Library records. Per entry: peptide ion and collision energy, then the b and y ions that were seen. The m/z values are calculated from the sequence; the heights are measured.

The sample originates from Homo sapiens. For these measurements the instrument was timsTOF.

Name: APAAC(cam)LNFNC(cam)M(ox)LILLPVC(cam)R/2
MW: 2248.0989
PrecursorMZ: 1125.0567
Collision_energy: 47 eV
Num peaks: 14
471.202 228 b5
531.271 999 y4
584.286 225 b6
644.355 318 y5
698.329 234 b7
757.439 743 y6
845.397 176 b8
959.440 145 b9
1290.673 182 y10
1379.590 114 b12
1404.716 102 y11
1492.675 188 b13
1605.759 355 b14
1665.827 114 y13

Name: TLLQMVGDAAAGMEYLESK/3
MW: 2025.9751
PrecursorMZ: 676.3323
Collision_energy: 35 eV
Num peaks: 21
234.145 919 y2
328.223 799 b3
363.187 951 y3
456.282 999 b4
476.271 687 y4
514.242 903 y9++
587.322 903 b5
639.335 783 y5
686.391 328 b6
743.412 464 b7
768.377 719 y6
858.439 567 b8
899.418 480 y7
929.476 400 b9
956.439 831 y8
1000.513 400 b10
1027.476 759 y9
1098.514 400 y10
1169.551 280 y11
1341.599 336 y13
1571.708 280 y15

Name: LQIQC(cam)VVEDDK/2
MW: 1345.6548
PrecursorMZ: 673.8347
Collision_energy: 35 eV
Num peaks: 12
242.150 760 b2
262.140 220 y2
506.209 999 y4
605.278 258 y5
643.323 327 b5
704.346 415 y6
742.392 829 b6
841.460 616 b7
864.377 509 y7
992.435 528 y8
1105.519 427 y9
1233.578 377 y10

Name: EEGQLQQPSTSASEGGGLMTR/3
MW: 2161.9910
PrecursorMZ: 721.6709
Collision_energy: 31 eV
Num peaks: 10
276.167 209 y2
316.114 179 b3
444.173 354 b4
557.257 265 b5
739.849 196 y15++
860.420 837 y17++
907.430 260 y9
924.449 999 y18++
1017.481 341 y20++
1185.538 555 b11

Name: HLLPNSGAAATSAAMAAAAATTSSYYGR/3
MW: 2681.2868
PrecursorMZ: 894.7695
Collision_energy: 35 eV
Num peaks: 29
251.150 973 b2
395.204 760 y3
467.717 902 y8++
558.267 483 y4
596.309 393 b13++
609.791 670 y12++
631.828 393 b14++
697.348 735 b15++
732.331 947 y6
732.867 361 b16++
746.348 561 y15++
768.385 606 b17++
803.904 161 b18++
833.379 716 y7
839.422 432 b19++
861.458 516 b9
874.941 999 b20++
911.425 967 y19++
925.465 342 b21++
932.495 354 b10
934.427 297 y8
1005.464 638 y9
1076.501 335 y10
1111.511 374 y24++
1120.575 580 b12
1147.538 548 y11
1218.575 303 y12
1262.649 387 b14
1289.612 483 y13

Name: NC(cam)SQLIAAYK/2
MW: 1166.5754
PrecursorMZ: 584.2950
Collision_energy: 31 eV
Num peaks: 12
310.176 623 y2
362.113 438 b3
452.250 999 y4
565.334 623 y5
603.255 719 b5
678.419 561 y6
716.340 236 b6
787.377 337 b7
806.477 258 y7
893.509 600 y8
1021.477 348 b9
1053.540 140 y9